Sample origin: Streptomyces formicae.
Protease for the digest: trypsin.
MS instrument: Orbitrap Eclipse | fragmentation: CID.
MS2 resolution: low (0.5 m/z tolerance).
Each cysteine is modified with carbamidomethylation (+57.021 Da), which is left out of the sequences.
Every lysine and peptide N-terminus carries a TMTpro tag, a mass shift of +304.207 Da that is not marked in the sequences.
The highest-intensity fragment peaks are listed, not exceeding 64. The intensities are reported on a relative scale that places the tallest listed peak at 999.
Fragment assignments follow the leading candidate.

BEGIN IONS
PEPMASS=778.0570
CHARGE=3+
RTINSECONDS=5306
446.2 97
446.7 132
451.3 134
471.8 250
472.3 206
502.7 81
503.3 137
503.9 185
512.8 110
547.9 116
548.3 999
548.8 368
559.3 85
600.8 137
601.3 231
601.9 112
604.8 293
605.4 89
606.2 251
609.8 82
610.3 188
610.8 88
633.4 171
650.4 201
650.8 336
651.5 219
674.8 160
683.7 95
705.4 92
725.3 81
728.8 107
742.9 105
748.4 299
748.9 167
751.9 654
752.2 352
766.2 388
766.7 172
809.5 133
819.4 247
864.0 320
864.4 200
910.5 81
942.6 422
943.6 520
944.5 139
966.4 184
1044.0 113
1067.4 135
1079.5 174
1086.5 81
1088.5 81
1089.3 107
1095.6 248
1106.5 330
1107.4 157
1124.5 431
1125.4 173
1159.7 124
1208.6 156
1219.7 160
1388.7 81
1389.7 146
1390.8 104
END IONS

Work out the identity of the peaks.
446.2 y4
606.2 y5
705.4 y6
819.4 y7
966.4 y8
1067.4 y9
1124.5 y10
809.5 b4
910.5 b5
1095.6 b7
548.3 b7^2
1208.6 b8
633.4 b9^2
864.0 b13^2
1044.0 b16^2
1079.5 b17^2
674.8 b10-H2O^2
748.4 b11-H2O^2
1125.4 y10 isotope

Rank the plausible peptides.
1. LDFETNALGTFNVCEAAR (confident, 99%)

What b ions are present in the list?
b4, b5, b7, b8, b9, b13, b16 and b17.